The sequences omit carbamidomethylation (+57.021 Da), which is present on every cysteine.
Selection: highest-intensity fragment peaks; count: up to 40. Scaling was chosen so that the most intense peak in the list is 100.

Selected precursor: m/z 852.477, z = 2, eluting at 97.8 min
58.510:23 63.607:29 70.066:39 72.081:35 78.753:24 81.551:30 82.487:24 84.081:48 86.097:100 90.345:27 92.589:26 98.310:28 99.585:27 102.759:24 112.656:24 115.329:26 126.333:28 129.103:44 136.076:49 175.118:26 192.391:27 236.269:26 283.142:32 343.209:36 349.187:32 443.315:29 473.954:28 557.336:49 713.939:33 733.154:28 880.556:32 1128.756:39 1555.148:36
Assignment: KGYFNVDPIITLPAR (90%)
Share of listed intensity explained: 40%
Backbone bonds with an ion: 5 of 14
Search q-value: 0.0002
Source protein: Glycogen debranching enzyme (CNAG_04879, J9VS96)
Species: Cryptococcus neoformans
Measured neutral mass: 1702.939 Da
Stretches of unproven order: K1-Y3, F4-D7, P8-I10, T11-L12, P13-A14
Assignments: 70.066 is Imm-P | 72.081 is Imm-V | 84.081 is Imm-K-NH3 | 86.097 is Imm-L/I | 136.076 is Imm-Y | 175.118 is y1 | 343.209 is y3 | 349.187 is b3 | 557.336 is y5 | 880.556 is y8

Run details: Derived from Cryptococcus neoformans VNI. Sample conditions: strain: clinical isolate 2807 (VNI); material: cytoplasmic protein extract of yeast cells; medium: minimal medium. The digestion used trypsin. What were the spectra measured on? Q Exactive HF.